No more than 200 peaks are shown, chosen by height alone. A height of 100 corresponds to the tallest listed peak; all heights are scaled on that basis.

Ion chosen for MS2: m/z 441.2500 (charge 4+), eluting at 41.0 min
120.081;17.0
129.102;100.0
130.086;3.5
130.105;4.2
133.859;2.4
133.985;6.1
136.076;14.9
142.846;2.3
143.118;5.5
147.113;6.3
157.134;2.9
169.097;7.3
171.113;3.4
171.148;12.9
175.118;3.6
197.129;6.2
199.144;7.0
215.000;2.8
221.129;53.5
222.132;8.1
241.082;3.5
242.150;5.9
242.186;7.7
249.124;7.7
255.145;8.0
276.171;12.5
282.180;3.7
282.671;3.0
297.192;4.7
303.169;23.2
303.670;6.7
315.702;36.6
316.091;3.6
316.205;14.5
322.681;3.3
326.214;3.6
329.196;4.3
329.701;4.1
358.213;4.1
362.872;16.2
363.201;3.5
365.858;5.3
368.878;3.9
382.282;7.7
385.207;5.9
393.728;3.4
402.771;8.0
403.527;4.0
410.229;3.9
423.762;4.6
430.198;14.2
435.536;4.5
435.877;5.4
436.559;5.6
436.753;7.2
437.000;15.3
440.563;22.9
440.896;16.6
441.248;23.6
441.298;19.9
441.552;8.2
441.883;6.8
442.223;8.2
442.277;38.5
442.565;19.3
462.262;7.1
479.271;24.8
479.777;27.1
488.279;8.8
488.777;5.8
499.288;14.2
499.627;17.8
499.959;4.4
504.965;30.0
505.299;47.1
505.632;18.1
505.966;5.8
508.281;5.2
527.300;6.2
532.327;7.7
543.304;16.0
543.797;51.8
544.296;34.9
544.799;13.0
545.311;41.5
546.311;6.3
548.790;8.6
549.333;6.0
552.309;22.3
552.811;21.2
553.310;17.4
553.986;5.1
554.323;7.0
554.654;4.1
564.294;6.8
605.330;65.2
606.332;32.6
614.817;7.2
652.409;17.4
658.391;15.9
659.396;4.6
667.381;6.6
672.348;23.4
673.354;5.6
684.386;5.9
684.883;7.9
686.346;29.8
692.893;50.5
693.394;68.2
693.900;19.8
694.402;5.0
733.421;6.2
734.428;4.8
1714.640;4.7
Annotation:
| m/z | ion |
|---|---|
| 120.081 | F immonium |
| 129.102 | y1-18 |
| 130.086 | y1-17 |
| 130.105 | y1-18 isotope |
| 136.076 | Y immonium |
| 147.113 | y1 |
| 169.097 | PA internal |
| 221.129 | a2 |
| 222.132 | a2 isotope |
| 242.150 | IQ internal |
| 242.186 | LK internal |
| 249.124 | b2 |
| 276.171 | FK internal |
| 282.180 | PAI internal |
| 297.192 | KPA internal |
| 303.169 | y5^2 |
| 303.670 | y5^2 isotope |
| 358.213 | y6-18^2 |
| 393.728 | b7^2 |
| 423.762 | y7^2 |
| 436.753 | precursor-17^4 |
| 437.000 | precursor-17^4 isotope |
| 462.262 | y12^3 |
| 479.271 | y8-18^2 |
| 479.777 | y8-18^2 isotope |
| 488.279 | y8^2 |
| 488.777 | y8^2 isotope |
| 499.288 | QELK internal |
| 504.965 | y13^3 |
| 505.299 | y13^3 isotope |
| 505.632 | y13^3 2nd isotope |
| 505.966 | y13^3 3rd isotope |
| 508.281 | y4 |
| 527.300 | b5-18 |
| 543.304 | y9-18^2 |
| 543.797 | y9-17^2 |
| 544.296 | y9-17^2 isotope |
| 544.799 | y9-17^2 2nd isotope |
| 545.311 | b5 |
| 546.311 | b5 isotope |
| 552.309 | y9^2 |
| 552.811 | y9^2 isotope |
| 553.310 | y9^2 2nd isotope |
| 553.986 | y14^3 |
| 554.323 | y14^3 isotope |
| 554.654 | y14^3 2nd isotope |
| 605.330 | y5 |
| 606.332 | y5 isotope |
| 658.391 | b6 |
| 659.396 | b6 isotope |
| 667.381 | b12-17^2 |
| 684.386 | y12-17^2 |
| 684.883 | y12-17^2 isotope |
| 692.893 | y12^2 |
| 693.394 | y12^2 isotope |
| 693.900 | y12^2 2nd isotope |
| 694.402 | y12^2 3rd isotope |
| 733.421 | y6 |
| 734.428 | y6 isotope |
Top hit: TFKPAIQELKPPTYK isolated at M+1
Confidence in the match: moderate
Also possible: TFKPAIQ(+0.98)ELKPPTYK - very weak
A deamidated peptide is hard to tell from a heavier isotope of the unmodified one.
Source protein: Small ribosomal subunit protein mS22 (MRPS22, P82650) | Location: 90-104 | Species: Homo sapiens

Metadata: Sample source (organism): Homo sapiens. Proteolysis was carried out with trypsin. These are HCD spectra.